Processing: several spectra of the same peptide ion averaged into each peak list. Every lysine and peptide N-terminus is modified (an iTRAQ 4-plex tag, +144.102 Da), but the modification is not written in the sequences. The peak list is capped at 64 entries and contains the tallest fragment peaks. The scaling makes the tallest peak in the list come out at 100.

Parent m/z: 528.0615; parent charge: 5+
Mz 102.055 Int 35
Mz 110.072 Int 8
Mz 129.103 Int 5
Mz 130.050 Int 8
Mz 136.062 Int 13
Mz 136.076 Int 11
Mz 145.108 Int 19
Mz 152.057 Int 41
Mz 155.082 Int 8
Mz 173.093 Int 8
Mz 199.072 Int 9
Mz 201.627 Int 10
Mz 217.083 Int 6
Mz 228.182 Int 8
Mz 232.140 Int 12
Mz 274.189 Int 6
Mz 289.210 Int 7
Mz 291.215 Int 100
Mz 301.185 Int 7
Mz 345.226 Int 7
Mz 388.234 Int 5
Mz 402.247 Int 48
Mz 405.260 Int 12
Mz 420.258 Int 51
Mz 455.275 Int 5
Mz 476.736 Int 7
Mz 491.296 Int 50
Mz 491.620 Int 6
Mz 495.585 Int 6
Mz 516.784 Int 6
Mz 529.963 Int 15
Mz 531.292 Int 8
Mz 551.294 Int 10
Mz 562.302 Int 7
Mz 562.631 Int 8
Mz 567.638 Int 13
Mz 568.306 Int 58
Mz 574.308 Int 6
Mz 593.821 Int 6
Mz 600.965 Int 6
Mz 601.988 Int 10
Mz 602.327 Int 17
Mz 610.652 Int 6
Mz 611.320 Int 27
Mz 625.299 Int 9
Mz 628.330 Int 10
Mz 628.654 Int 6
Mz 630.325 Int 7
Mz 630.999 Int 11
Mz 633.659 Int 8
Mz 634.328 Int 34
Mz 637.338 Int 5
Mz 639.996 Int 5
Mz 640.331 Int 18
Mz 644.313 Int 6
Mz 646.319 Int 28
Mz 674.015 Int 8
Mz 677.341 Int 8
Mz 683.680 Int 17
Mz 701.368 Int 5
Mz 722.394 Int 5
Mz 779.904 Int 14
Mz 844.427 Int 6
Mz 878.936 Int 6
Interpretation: SLGEDNKS(ph)VKDDESEAEK - 70% / SLGEDNKSVKDDES(ph)EAEK - 25%
Peaks accounted for under the best match:
immonium E 102.055
tag ion 145.108
int(ES-H2O) 199.072
y2-H2O++ 201.627
int(ES) 217.083
b1 232.140
y1-NH3 274.189
y1 291.215
b2 345.226
int(KD) 388.234
b3 402.247
y2 420.258
y3 491.296
b7++ 516.784
b4 531.292
b8-H3PO4++ 551.294
b12+++ 600.965
y4-H2O 602.327
b5 646.319

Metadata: This sample is of Plasmodium falciparum origin. The fragments were produced by HCD.